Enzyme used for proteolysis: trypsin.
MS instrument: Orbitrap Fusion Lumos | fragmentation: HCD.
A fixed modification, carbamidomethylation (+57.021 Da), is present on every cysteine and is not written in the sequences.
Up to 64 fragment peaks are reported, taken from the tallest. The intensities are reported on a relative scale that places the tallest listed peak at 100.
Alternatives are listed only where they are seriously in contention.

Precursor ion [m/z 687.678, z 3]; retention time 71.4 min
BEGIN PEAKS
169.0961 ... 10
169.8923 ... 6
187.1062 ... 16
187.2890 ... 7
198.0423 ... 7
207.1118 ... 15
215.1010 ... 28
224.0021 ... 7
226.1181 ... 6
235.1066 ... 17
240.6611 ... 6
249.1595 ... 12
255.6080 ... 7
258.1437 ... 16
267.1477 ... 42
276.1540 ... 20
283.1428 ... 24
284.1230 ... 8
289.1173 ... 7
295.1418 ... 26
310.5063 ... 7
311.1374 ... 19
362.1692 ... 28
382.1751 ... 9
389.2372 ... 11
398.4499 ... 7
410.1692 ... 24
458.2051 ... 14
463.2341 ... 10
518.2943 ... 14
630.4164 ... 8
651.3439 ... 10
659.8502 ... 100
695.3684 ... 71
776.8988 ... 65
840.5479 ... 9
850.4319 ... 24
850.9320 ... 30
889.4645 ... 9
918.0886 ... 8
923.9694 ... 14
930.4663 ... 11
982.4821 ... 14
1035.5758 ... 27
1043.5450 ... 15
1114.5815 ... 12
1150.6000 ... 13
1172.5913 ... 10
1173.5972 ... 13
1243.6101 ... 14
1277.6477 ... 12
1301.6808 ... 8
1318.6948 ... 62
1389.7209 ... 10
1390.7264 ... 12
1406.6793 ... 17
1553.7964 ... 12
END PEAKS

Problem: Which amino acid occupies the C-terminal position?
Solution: Lysine, i.e. K.

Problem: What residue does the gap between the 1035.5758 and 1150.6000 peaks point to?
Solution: A difference of 115.0242 is observed; it matches aspartate (D), residue mass 115.0269.

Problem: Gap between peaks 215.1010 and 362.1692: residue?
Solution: Peak-to-peak difference 147.0682; matches phenylalanine (F), residue mass 147.0684.

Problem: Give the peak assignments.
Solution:
mz,ion
276.1540,y2
389.2372,y3
1035.5758,y8
518.2943,y8^2+
1150.6000,y9
1318.6948,y11
659.8502,y11^2+
1389.7209,y12
695.3684,y12^2+
776.8988,y13^2+
850.4319,y14^2+
923.9694,y15^2+
215.1010,b2
362.1692,b3
258.1437,y2-H2O
651.3439,y11-NH3^2+
187.1062,a2
169.0961,internal AP
207.1118,internal YA-CO
235.1066,internal YA
267.1477,internal FF-CO
283.1428,internal FY-CO
284.1230,internal PAD
295.1418,internal FF
311.1374,internal FY
382.1751,internal FYA
410.1692,internal DFF
458.2051,internal FFY
850.9320,y14^2+ iso1
1390.7264,y12 iso1

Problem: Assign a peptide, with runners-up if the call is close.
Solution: VDFFYAPADFRETLLEK
Certainty: very strong, 99%

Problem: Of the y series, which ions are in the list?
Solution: y2, y3, y8, y9, y11, y12, y13, y14 and y15.

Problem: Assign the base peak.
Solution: The peak at m/z 659.8502 is y11^2+: the last 11 residues (PADFRETLLEK), charge 2+.

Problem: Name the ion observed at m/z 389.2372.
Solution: You are looking at y3 at m/z 389.2372, which corresponds to the last 3 residues (LEK), charge 1+.

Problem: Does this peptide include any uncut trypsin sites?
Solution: The number of missed sites is 1: after R11.